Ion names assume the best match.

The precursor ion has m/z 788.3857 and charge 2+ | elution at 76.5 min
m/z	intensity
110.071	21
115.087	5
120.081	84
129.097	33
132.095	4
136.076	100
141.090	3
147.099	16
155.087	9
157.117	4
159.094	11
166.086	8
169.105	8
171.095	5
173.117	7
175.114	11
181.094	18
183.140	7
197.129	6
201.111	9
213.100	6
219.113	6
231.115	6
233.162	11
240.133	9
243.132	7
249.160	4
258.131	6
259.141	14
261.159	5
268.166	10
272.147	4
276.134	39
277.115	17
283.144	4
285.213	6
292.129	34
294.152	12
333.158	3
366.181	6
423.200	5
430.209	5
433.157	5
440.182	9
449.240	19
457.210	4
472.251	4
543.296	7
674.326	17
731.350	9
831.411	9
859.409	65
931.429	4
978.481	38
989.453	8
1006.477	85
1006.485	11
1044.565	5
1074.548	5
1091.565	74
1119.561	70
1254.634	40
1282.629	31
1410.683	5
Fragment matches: 120.081 = Imm-F | 136.076 = Imm-Y | 166.086 = y1 | 261.159 = internal FI | 276.134 = y2-H2O | 277.115 = y2-NH3 | 292.129 = internal YQ | 333.158 = internal GQF | 366.181 = b7^2 | 430.209 = b8^2 | 440.182 = y3-NH3 | 457.210 = y3 | 472.251 = b4 | 674.326 = b6 | 731.350 = b7 | 831.411 = a8 | 859.409 = b8 | 978.481 = a9 | 989.453 = b9-NH3 | 1006.477 = b9 | 1091.565 = a10 | 1119.561 = b10 | 1254.634 = a11 | 1282.629 = b11 | 1410.683 = b12
Putative IDs:
* DRVTAMGQFIYQF | 99%
Monoisotopic mass: 1574.7551 Da; Error: +1.1 ppm; Intensity explained: 69%; Precursor neutral mass: 1574.757 Da; Termini: one end was not made by the enzyme; Residues the ladder does not order: D1-T4, A5-M6

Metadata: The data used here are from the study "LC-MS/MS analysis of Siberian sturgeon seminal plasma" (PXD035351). The sample was obtained from Acipenser baerii. Proteomic characterisation of seminal plasma from mature male Siberian sturgeon after hormone-induced spermiation, combining gel-free LC-MS/MS with 2DE and blue native/SDS-PAGE. There are no experimental groups; six males were sampled and each sample was acquired over several MS1 scan ranges. Conditions of this sample: material: seminal plasma; treatment: LH-RH injection. Proteins were proteolysed with trypsin. For these measurements the instrument was Orbitrap Exploris 480.